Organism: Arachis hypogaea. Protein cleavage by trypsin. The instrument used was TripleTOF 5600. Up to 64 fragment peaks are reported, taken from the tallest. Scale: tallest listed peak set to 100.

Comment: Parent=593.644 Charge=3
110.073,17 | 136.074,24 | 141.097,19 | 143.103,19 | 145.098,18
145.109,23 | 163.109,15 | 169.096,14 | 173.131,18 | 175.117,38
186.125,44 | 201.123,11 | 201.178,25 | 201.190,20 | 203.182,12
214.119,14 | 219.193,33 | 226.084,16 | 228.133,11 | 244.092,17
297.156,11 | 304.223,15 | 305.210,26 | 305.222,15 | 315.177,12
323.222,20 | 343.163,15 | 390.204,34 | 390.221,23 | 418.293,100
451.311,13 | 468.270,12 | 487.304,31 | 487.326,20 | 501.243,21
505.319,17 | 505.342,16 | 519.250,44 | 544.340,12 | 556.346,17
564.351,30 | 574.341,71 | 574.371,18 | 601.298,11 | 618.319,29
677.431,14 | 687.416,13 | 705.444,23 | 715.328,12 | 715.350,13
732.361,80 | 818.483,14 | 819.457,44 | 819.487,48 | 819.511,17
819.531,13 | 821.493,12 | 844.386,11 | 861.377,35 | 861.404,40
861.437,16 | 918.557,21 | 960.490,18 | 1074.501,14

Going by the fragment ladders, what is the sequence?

Precursor record: m/z 593.644 | charge 3+ | neutral mass 1777.910 Da.

y-ion series, C-terminus onward, starting at 19.018 (water plus a proton):
y1 175.117: +156.099 = R
y3 390.204: +215.087 = a gap consistent with N + T, or Q + S
y4 519.250: +129.046 = E
y5 618.319: +99.069 = V
y6 732.361: +114.042 = N
y7 861.404: +129.043 = E
y8 960.490: +99.086 = V
Intact peptide (MH+) less the final y ion: 818.43 = residues left unassigned

The b ions, taken from the N-terminus, build up from a proton (1.007):
b1 418.293: +417.286 = L/I with the terminal +304.21
b2 505.319: +87.026 = S
b4 705.444: +200.125 = a gap consistent with L/I + S, or T + V
b5 819.487: +114.043 = N
b6 918.557: +99.070 = V

Combined: (+304.21)-LS{200.125}NVENVE{215.087}R. These steps give only the mass of each gap. Mass does not tell L from I, so L stands for either.

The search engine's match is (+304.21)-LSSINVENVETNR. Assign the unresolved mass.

200.125 Da is SI, whose residues add up to 200.116.
215.087 Da is TN, whose residues add up to 215.091.
Peptide mass: 1777.948 Da (calculated).

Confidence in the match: confident
Peaks accounted for: y1 175.117; y3 390.204; y4 519.250; y5 618.319; y6 732.361; y7 861.404; y8 960.490; y9 1074.501; b1 418.293; b2 505.319; b4 705.444; b5 819.487; b6 918.557; y4-H2O 501.243; y5-NH3 601.298; y6-NH3 715.328; y7-NH3 844.386; b2-H2O 487.326; b3-H2O 574.341; b4-H2O 687.416; a3 564.351; int. SI-CO 173.131; int. NV-CO 186.125; int. SI 201.123; int. NV 214.119; int. EN-H2O 226.084; int. IN 228.133; int. EN 244.092; int. NVE 343.163; cleaved tag 305.210